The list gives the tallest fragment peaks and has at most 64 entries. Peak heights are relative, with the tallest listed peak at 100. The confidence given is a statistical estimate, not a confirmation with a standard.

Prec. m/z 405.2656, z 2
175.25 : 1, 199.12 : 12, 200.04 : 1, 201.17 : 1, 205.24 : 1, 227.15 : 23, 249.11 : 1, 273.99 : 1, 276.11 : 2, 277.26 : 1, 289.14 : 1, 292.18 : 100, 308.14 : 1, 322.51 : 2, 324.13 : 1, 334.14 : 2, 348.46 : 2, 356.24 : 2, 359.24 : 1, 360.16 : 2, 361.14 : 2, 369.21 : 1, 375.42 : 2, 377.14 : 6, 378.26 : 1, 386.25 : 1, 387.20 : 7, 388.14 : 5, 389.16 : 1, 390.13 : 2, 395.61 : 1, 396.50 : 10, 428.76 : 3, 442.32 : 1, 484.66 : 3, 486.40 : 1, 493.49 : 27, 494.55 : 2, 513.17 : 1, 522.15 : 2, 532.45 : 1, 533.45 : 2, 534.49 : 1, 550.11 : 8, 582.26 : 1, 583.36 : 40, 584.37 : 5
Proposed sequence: LLPPLTR
Probability correct: 0.99
Precursor error: -0.5 ppm; Share of listed intensity explained: 64%; Backbone bonds with an ion: 1 of 6; From protein: Porin (MXAN_5855, Q1D031); Protein positions: 140-146; Observed mass: 808.517 Da; Termini: one end was not made by the enzyme; Stretches of unproven order: P3-R7
Fragment matches: {"y5": 583.36, "y5²⁺": 292.18, "b2": 227.15, "a2": 199.12, "prec-H2O²⁺": 396.50, "y5 M+1": 584.37}

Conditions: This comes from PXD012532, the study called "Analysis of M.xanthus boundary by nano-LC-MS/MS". Species: Myxococcus xanthus DK 1622. Proteomics of Myxococcus xanthus colony boundaries formed between wild-type DK1622 and the incompatible immunity mutant ΔMXAN_0049 on agar plates. Cells from the boundary zone are compared with cells from non-boundary interaction zones (DK1622 against DK1622 and ΔMXAN_0049 against ΔMXAN_0049), with three biological replicates each. Recorded for this sample: strain: DK1622; material: colony cells from interaction zone; medium: CTT agar (1.5%); pairing: wild type with wild type (non-boundary); genotype: wild type. The proteins underwent trypsin digestion. Spectra from LTQ Orbitrap Velos, fragmentation method CID. Expect fragment mass errors of up to 0.5 m/z.